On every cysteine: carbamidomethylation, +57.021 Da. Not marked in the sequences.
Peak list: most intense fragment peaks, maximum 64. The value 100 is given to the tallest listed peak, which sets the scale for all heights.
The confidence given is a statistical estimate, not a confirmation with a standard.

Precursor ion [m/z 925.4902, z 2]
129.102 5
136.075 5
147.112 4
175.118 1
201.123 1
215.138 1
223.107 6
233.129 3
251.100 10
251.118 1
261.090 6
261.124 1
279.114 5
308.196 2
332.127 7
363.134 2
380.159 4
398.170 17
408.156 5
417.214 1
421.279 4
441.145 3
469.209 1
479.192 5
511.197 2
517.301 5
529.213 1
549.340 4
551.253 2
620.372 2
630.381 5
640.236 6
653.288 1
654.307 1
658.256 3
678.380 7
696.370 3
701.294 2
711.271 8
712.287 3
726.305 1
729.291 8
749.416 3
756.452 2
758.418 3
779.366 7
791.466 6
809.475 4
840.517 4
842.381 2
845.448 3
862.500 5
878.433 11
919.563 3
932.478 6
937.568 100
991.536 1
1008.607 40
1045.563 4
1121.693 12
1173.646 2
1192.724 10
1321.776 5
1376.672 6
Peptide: SYFMEAIAPPLLQELK (prob. 0.99)
Chemical formula: C87H136N18O24S
Calculated mass: 1848.9696 Da
Precursor mass error: -2.0 ppm
Species: Homo sapiens
Measured neutral mass: 1848.966 Da
Residues the ladder does not order: S1-Y2, P10-L11, Q13-L15
Fragment annotation:
129.102  y1-H2O
136.075  immonium Y
147.112  y1
223.107  a2
251.100  b2
261.090  internal ME
279.114  internal FM
308.196  internal PPL
332.127  internal MEA
380.159  b3-H2O
398.170  b3
408.156  internal FME
421.279  internal PPLL
479.192  internal FMEA
511.197  b4-H2O
517.301  y4
529.213  b4
549.340  internal PPLLQ
630.381  y5
640.236  b5-H2O
658.256  b5
678.380  internal PPLLQE
701.294  a6
711.271  b6-H2O
729.291  b6
840.517  y7
842.381  b7
919.563  y8-H2O
937.568  y8
1008.607  y9
1121.693  y10
1192.724  y11
1321.776  y12

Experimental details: This sample is of Homo sapiens origin. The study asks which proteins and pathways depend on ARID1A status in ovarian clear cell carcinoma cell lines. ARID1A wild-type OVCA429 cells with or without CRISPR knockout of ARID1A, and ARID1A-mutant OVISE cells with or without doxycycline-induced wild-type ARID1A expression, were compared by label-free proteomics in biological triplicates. Sample conditions: material: cultured cells; medium: RPMI 1640 with 10% fetal calf serum. Note that fragmentation was by HCD.